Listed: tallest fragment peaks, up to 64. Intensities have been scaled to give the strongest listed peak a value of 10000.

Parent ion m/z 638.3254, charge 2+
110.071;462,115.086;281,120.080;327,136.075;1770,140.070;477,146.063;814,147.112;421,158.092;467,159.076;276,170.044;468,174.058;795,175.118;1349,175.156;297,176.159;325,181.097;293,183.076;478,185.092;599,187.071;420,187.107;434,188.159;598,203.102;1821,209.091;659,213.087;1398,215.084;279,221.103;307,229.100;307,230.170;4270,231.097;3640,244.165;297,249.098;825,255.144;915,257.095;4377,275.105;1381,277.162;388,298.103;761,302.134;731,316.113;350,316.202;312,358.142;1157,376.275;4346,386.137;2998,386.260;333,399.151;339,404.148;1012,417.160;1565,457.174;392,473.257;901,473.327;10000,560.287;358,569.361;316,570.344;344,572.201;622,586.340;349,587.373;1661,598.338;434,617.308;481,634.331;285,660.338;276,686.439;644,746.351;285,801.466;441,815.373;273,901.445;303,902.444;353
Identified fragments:
376.275 → y1 +K(tmt)
473.327 → y2 +P
587.373 → y3 +N
686.439 → y4 +V
801.466 → y5 +D
174.058 → b1 +(ac)-M
275.105 → b2 +T
404.148 → b3 +E
569.361 → y3-H2O
570.344 → y3-NH3
257.095 → b2-H2O
386.137 → b3-H2O
457.174 → b4-H2O
572.201 → b5-H2O
146.063 → a1
159.076 → int. AD-CO
187.071 → int. AD
203.102 → int. TE-CO
213.087 → int. TE-H2O
231.097 → int. TE
298.103 → int. EAD-H2O
302.134 → int. TEA
316.113 → int. EAD
417.160 → int. TEAD
230.170 → intact tag
Proposed peptide: (ac)-MTEADVNPK(tmt)
Confidence in the match: 99%
Other candidates: none
Formula: C51[13C]4H91N12[15N]O19S
Monoisotopic mass: 1274.6379 Da
Explained intensity: 70%
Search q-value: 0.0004
Protein: NHP2-like protein 1 (SNU13, P55769)
Location: 1-9
Measured neutral mass: 1274.636 Da

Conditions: In terms of species, the sample is from Homo sapiens. Cells treated with JPH203 for 1 day; proteins digested, TMT-labelled, phosphopeptides enriched by immobilized metal affinity chromatography (IMAC) or whole proteome analysed; fractionated; LC-MS/MS on Q Exactive with MS2-based TMT quantitation. Conditions of this sample: strain: KKU-100; material: biliary tract cancer cells; extract: whole proteome. Digestion was done with trypsin. MS instrument: Q Exactive.